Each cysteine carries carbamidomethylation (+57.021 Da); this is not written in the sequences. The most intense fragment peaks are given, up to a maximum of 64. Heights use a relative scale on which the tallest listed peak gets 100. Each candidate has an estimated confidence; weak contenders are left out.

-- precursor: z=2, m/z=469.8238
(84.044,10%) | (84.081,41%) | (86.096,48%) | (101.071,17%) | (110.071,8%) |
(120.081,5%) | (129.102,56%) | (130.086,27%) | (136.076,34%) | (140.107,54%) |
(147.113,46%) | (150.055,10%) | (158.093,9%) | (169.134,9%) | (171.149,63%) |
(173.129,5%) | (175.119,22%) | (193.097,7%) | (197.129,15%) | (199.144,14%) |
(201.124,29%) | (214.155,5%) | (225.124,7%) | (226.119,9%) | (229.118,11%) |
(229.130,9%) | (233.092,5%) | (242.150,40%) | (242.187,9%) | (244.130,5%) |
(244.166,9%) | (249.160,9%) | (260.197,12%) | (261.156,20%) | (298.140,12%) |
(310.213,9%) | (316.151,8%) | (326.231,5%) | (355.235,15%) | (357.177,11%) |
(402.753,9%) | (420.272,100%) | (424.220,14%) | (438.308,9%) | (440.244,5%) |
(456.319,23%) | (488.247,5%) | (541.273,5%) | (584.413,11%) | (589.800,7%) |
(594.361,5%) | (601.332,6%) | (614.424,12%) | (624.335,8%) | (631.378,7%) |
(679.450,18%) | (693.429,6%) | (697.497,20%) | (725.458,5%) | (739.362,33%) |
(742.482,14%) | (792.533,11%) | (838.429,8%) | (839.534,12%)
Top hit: GK[+56.0262]LKPVIK
Confidence: 90%
Mods: propionylation on K2
Molecular formula: C45H83N11O10
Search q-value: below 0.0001
Protein: Protein disulfide-isomerase A4 (PDIA4, P13667)
Species: Homo sapiens
Precursor neutral mass: 937.633 Da
Order not fixed by the main ion series: G1-K2, P5-V6
Ions assigned:
immonium K-NH3	84.081
immonium L/I	86.096
y1-H2O	129.102
y1-NH3	130.086
y1	147.113
a2	214.155
b2-NH3	225.124
b2	242.150
y2-H2O	242.187
y2	260.197
internal PVI	310.213
b3	355.235
y4-H2O	438.308
y4	456.319
y5	584.413
b6	679.450
y6	697.497
b7	792.533

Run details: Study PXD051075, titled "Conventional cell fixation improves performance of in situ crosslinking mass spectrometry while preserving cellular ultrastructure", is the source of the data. Species in the dataset: Escherichia coli and Homo sapiens. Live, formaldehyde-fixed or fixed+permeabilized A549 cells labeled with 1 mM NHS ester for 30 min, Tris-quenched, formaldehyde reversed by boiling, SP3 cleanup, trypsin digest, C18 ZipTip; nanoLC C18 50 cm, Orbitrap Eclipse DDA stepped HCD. Experimental condition: strain: A549; material: cells; treatment: no fixation; dose: 1 mM labeling reagent; time: 30 min labeling; medium: Ham's F-12K with 10% FBS. The peptides result from digestion with trypsin. How were the spectra acquired? On Orbitrap Eclipse, using HCD.